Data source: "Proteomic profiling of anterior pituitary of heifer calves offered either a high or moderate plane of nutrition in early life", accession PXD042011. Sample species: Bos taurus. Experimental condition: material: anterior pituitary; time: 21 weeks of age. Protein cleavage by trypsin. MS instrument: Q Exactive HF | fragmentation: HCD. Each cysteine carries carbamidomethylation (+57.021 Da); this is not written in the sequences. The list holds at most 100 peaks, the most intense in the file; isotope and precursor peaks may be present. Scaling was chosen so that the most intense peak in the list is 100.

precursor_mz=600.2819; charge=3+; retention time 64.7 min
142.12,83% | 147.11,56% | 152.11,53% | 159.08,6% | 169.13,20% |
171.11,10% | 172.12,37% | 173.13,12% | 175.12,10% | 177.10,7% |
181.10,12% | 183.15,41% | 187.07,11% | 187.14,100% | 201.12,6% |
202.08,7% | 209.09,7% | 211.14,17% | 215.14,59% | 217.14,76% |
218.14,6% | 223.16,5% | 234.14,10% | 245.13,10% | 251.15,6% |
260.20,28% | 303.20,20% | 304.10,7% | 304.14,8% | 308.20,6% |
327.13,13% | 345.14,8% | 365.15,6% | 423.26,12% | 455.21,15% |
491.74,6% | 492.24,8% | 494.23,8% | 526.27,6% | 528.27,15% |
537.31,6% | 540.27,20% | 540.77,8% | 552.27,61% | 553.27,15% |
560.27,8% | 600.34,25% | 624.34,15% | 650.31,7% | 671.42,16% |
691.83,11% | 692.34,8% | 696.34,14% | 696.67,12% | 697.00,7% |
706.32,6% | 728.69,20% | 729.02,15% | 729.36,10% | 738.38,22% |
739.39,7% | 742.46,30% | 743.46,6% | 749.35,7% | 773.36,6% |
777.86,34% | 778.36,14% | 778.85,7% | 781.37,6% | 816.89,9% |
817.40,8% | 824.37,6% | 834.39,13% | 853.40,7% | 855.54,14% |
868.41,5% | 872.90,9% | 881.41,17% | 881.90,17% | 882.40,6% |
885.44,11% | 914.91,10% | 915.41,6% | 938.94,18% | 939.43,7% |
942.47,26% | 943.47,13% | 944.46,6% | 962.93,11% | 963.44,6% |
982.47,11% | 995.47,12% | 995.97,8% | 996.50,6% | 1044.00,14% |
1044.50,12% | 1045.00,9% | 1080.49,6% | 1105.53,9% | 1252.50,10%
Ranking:
#1 MLGN(deam)GRLEAMCFDGVK (70%)
#2 anything else (30%)
Annotated peaks: 147.11 y1; 152.11 y3++; 217.14 a2; 218.14 a2 iso1; 245.13 b2; 303.20 y3; 691.83 y12++; 749.35 y13++; 777.86 y14++; 778.36 y14++ iso1; 778.85 y14++ iso2; 834.39 y15++